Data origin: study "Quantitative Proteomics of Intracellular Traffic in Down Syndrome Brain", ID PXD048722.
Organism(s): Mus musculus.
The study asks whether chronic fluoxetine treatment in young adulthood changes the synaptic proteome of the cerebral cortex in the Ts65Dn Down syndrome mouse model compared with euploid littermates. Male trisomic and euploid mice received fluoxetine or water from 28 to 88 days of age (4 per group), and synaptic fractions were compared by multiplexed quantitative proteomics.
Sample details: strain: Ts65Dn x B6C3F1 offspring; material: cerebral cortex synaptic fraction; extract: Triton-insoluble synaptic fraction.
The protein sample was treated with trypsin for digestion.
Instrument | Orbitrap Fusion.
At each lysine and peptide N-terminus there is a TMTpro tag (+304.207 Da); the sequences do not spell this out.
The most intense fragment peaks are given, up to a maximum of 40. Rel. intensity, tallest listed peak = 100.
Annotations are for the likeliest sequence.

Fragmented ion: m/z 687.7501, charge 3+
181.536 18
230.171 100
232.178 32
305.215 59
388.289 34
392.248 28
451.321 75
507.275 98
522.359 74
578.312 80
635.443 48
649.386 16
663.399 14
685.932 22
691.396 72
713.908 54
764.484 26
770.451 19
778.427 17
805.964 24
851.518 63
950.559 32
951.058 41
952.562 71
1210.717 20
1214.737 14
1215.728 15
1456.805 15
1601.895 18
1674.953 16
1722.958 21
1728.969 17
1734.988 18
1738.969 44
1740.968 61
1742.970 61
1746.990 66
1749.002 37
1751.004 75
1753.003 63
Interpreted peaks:
ion	m/z
b2+	507.275
b3+	578.312
y1+	451.321
y2+	522.359
b4+	691.396
y5+	851.518
tag ion	305.215
b8++	713.908
y3+	635.443
b1+	392.248
y4+	764.484
b10++	805.964
y7++	685.932
b9++	770.451
b5+	778.427
b7++	649.386
a4+	663.399
Interpretation: SDAISKSELAK
Certainty: very high, 99%
Next best: none in contention
Mods: only the fixed ones
Calculated monoisotopic mass: 2060.2299 Da
Mass error: -0.7 ppm
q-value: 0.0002
Source protein: Septin-6 (Septin6, Q9R1T4)
Protein positions: 186-196
Neutral mass: 2060.228 Da
Order not fixed by the main ion series: none